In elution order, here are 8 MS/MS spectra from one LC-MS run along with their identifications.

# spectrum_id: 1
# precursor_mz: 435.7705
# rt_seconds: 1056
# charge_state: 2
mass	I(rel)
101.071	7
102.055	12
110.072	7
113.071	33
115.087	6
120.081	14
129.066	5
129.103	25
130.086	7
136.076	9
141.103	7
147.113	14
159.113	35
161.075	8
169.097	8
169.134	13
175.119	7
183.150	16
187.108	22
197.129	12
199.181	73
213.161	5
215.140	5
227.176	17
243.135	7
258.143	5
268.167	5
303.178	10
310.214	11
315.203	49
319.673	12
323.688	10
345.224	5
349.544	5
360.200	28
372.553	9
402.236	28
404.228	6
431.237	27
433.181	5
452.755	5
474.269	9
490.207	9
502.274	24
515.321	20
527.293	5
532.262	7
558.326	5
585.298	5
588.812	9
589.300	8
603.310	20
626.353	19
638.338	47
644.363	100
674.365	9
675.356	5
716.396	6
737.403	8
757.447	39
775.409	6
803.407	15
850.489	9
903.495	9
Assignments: 102.055 immonium E, 129.103 y1-H2O, 130.086 y1-NH3, 147.113 y1, 199.181 a2, 227.176 b2, 315.203 y3, 402.236 y4, 515.321 y5, 626.353 y6-H2O, 644.363 y6, 757.447 y7
Match: IIEISPAK - 99%
Cleavages seen: 6 of 7
Source protein: Replication protein A (rpa, Q6LYF9)
Protein positions: 80-87
Order not fixed by the main ion series: P6-A7

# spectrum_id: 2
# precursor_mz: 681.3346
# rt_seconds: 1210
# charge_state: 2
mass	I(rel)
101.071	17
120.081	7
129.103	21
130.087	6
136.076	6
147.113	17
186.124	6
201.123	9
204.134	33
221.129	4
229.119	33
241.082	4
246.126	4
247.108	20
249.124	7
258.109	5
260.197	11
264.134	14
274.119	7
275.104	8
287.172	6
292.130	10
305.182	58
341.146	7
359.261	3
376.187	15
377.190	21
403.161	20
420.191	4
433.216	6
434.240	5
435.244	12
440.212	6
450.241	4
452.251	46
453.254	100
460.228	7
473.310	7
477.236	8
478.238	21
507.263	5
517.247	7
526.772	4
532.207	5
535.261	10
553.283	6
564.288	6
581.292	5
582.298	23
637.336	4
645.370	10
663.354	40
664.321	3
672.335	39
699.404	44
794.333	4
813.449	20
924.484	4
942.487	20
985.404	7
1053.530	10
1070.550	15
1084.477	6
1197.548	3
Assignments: 101.071 a1, 129.103 y1-H2O, 130.087 y1-NH3, 136.076 immonium Y, 147.113 y1, 260.197 y2, 264.134 a2, 274.119 b2-H2O, 275.104 b2-NH3, 292.130 b2, 341.146 internal ENP, 403.161 b3-NH3, 420.191 b3, 440.212 internal PENV, 473.310 y4, 526.772 y9-H2O++, 532.207 b4-NH3, 672.335 parent-H2O++, 699.404 y6, 813.449 y7, 924.484 y8-H2O, 942.487 y8, 985.404 b8-H2O, 1053.530 y9-NH3, 1070.550 y9, 1084.477 b9-H2O, 1197.548 b10-H2O
Match: QYQENPENVLK - 90%
Cleavages seen: 7 of 10
Source protein: Type II secretion system protein putative subunit 1 (MMP0040, Q6M177)
Protein positions: 535-545
Order not fixed by the main ion series: Q1-Y2, P6-E7, N8-V9

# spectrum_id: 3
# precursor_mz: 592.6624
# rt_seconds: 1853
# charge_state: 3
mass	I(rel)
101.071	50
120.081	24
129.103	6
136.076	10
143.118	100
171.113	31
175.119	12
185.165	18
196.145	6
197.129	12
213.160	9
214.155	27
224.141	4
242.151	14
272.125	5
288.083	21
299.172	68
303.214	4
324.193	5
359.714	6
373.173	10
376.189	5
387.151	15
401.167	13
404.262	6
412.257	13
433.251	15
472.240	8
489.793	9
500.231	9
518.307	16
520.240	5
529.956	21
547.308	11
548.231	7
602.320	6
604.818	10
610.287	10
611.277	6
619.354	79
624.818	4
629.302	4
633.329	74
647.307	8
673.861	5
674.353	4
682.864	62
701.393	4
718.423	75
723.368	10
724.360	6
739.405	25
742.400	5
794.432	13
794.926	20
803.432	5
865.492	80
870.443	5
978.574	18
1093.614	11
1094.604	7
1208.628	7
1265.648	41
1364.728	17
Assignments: 101.071 immonium Q, 120.081 immonium F, 143.118 a2, 171.113 b2, 175.119 y1, 185.165 internal IV-CO, 213.160 internal IV, 214.155 internal IQ-CO, 242.151 internal IQ, 272.125 internal VGD, 288.083 internal GDD, 299.172 b3, 303.214 y2, 359.714 y6++, 376.189 internal DLF, 387.151 internal VGDD, 401.167 internal GDDL, 404.262 y3, 412.257 b4, 433.251 y7++, 489.793 y8++, 518.307 y4, 547.308 y9++, 604.818 y10++, 619.354 y5, 624.818 y11-NH3++, 633.329 y11++, 673.861 y12-H2O++, 674.353 y12-NH3++, 682.864 y12++, 701.393 y6-NH3, 718.423 y6, 739.405 y13++, 794.432 y14-H2O++, 794.926 y14-NH3++, 803.432 y14++, 865.492 y7, 978.574 y8, 1208.628 y10, 1265.648 y11, 1364.728 y12
Match: GIQIVGDDLFVTNTKR - 99%
Cleavages seen: 14 of 15
Source protein: Enolase (eno, Q6M075)
Protein positions: 307-322
Order not fixed by the main ion series: G1-I2

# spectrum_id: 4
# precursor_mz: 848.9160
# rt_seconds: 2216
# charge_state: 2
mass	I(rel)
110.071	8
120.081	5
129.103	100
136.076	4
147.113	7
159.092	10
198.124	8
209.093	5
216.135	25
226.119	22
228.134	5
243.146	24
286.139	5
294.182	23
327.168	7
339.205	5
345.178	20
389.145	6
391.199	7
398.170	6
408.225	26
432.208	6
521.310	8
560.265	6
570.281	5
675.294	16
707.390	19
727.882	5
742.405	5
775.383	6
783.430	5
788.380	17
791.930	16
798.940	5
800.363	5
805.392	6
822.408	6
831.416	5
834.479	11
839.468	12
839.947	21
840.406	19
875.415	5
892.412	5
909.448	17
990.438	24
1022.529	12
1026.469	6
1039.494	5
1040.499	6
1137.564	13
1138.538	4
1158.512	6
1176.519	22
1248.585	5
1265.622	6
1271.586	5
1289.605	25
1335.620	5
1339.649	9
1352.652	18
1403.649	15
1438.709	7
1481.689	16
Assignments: 120.081 immonium F, 159.092 immonium W, 198.124 b2-H2O, 216.135 b2, 228.134 internal IN, 243.146 internal NK, 294.182 y2, 327.168 b3-H2O, 345.178 b3, 389.145 internal SDW, 391.199 y3-NH3, 408.225 y3, 432.208 b4, 521.310 y4, 560.265 b5, 675.294 b6, 707.390 y5, 788.380 b7, 805.392 y13++, 840.406 parent-NH3++, 875.415 b8, 909.448 y7, 990.438 b9, 1022.529 y8, 1137.564 y9, 1158.512 b10-H2O, 1176.519 b10, 1248.585 y10-NH3, 1265.622 y10, 1271.586 b11-H2O, 1289.605 b11, 1335.620 y11-NH3, 1352.652 y11, 1403.649 b12, 1481.689 y12
Match: SKESQDISDWINKF - 99%
Cleavages seen: 12 of 13
Source protein: Acetyl-CoA decarbonylase/synthase complex subunit delta (cdhD, Q6LYL0)
Protein positions: 371-384
Order not fixed by the main ion series: K13-F14

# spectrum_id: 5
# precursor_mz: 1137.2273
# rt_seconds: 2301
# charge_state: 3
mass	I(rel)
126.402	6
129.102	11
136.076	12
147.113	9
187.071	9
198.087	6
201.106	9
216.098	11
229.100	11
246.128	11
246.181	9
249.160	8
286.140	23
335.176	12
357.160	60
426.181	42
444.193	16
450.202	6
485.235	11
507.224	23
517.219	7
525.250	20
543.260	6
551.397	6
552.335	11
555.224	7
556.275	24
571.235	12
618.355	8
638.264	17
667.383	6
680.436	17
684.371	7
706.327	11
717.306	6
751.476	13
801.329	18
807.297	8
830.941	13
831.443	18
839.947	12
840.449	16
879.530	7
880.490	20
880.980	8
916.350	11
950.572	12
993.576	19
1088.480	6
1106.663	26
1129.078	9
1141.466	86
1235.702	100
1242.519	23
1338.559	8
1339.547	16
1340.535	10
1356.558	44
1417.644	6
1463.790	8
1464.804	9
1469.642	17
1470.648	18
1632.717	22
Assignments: 129.102 y1-H2O, 136.076 immonium Y, 147.113 y1, 187.071 b2, 198.087 internal QS-H2O, 201.106 internal PM-CO, 216.098 internal QS, 229.100 internal PM, 286.140 b3, 335.176 y3, 357.160 internal PMQ, 444.193 internal PMQS, 450.202 y4, 485.235 b5, 507.224 y5, 543.260 internal PMQSV, 556.275 b6, 571.235 y10++, 618.355 b12++, 638.264 y6, 684.371 b7, 706.327 internal PMQSVY, 801.329 y7, 830.941 b16-H2O++, 831.443 b16-H2O++ M+1, 839.947 b16++, 840.449 b16++ M+1, 880.490 b9, 916.350 y8, 993.576 b10, 1106.663 b11, 1141.466 y10, 1235.702 b12, 1242.519 y11, 1338.559 y12-H2O, 1356.558 y12, 1463.790 b14, 1464.804 b14 M+1, 1469.642 y13, 1470.648 y13 M+1, 1632.717 y14
Match: DAVAQAKPVLLEPMQSVYINTPQDYMGDGMK - 99%
Cleavages seen: 23 of 30
Source protein: Elongation factor 2 (fusA, Q6LXI2)
Protein positions: 619-649
Order not fixed by the main ion series: D1-A2, A4-Q5, P8-V9, P13-M14, Q15-S16, P22-Q23, G29-M30

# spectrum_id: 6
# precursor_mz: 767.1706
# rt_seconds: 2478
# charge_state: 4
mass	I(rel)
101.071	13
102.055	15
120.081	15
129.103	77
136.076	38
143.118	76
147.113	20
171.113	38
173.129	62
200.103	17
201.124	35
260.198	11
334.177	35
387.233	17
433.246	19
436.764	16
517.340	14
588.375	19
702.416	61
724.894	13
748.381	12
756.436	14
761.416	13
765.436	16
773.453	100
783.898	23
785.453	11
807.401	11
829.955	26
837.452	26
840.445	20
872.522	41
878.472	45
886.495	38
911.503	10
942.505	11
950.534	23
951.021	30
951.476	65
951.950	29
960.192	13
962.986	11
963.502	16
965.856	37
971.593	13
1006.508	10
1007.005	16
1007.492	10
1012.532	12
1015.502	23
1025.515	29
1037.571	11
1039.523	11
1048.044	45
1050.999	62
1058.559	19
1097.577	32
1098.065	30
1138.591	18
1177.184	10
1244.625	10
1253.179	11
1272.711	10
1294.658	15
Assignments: 101.071 immonium Q, 102.055 immonium E, 120.081 immonium F, 129.103 y1-H2O, 136.076 immonium Y, 143.118 a2, 147.113 y1, 171.113 b2, 173.129 internal IS-CO, 201.124 internal IS, 260.198 y2, 334.177 b3, 387.233 y7++, 433.246 b4, 436.764 y8++, 517.340 y4, 588.375 y5, 702.416 y6, 756.436 y7-NH3, 765.436 y14++, 773.453 y7, 829.955 y15++, 837.452 b7, 872.522 y8, 878.472 y23+++, 886.495 y16++, 911.503 y24+++, 942.505 y17-NH3++, 950.534 b8, 951.021 y17++, 965.856 y25+++, 971.593 y9, 1037.571 b9, 1039.523 b18-NH3++, 1048.044 b18++, 1058.559 y19++, 1097.577 b19++, 1138.591 b20-NH3++, 1253.179 y22++, 1272.711 y12, 1294.658 b11
Match: AVYVKFEISQELEEKTAEVVANAEKIK - 99%
Cleavages seen: 20 of 26
Source protein: Large ribosomal subunit protein eL8 (rpl7ae, P62426)
Protein positions: 2-28
Order not fixed by the main ion series: A1-V2, F6-E7, E14-K15, T16-E18, E24-K25

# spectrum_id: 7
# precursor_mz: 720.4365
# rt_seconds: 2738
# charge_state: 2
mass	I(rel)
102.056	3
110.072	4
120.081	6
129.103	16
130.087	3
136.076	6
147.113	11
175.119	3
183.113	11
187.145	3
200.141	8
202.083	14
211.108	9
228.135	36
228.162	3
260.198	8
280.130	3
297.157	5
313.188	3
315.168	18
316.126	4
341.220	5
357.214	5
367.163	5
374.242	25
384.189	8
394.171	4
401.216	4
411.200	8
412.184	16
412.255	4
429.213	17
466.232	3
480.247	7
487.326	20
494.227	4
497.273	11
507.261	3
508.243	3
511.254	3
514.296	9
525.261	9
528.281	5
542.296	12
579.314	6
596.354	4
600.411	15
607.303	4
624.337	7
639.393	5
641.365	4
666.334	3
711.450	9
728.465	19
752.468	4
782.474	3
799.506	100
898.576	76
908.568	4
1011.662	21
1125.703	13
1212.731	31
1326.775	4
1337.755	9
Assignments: 129.103 y1-H2O, 130.087 y1-NH3, 147.113 y1, 200.141 a2, 202.083 internal NS, 211.108 b2-NH3, 228.135 b2, 260.198 y2, 297.157 b3-H2O, 313.188 internal AQL, 315.168 b3, 316.126 internal NSN, 341.220 internal LLN, 357.214 y3-NH3, 374.242 y3, 401.216 a4, 411.200 b4-H2O, 412.184 b4-NH3, 412.255 internal LVAQ, 429.213 b4, 487.326 y4, 542.296 b5, 600.411 y5, 624.337 b6-NH3, 641.365 b6, 711.450 y6-NH3, 728.465 y6, 782.474 y7-NH3, 799.506 y7, 898.576 y8, 1011.662 y9, 1125.703 y10, 1212.731 y11, 1326.775 y12
Match: LNSNLVAQLLNLK - 99%
Cleavages seen: 12 of 12
Source protein: Uncharacterized protein (MMP1653, Q6LWQ4)
Protein positions: 1001-1013
Order not fixed by the main ion series: none

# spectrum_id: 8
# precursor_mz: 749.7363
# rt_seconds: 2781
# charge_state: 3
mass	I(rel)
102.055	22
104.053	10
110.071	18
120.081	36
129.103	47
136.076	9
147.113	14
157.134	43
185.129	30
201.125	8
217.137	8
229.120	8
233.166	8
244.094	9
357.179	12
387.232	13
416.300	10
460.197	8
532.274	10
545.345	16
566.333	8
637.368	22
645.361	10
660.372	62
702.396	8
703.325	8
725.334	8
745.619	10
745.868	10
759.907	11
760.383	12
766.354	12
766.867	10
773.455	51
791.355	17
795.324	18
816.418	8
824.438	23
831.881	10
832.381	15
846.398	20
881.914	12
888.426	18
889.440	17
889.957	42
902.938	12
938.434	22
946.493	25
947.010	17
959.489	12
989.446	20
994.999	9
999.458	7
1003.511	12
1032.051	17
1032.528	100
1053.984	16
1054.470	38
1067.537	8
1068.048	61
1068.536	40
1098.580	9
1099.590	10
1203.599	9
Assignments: 102.055 immonium E, 104.053 immonium M, 110.071 immonium H, 120.081 immonium F, 129.103 y1-H2O, 147.113 y1, 157.134 a2, 185.129 b2, 357.179 b4, 645.361 y10++, 889.440 y14++, 994.999 y16-NH3++, 1003.511 y16++, 1067.537 y18++
Match: LAGDLMEDLFRHSFNQLIK - 90%
Cleavages seen: 7 of 18
Source protein: DNA-directed RNA polymerase (rpoB2, Q6LXJ0)
Protein positions: 346-364
Order not fixed by the main ion series: M6-L9, F10-I18

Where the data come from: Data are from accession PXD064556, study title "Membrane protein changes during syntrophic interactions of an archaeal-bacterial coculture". Species listed for the study: Nitratidesulfovibrio vulgaris str. Hildenborough and Methanococcus maripaludis S2. The digestion used trypsin. MS instrument: Orbitrap Exploris 480 | fragmentation: HCD.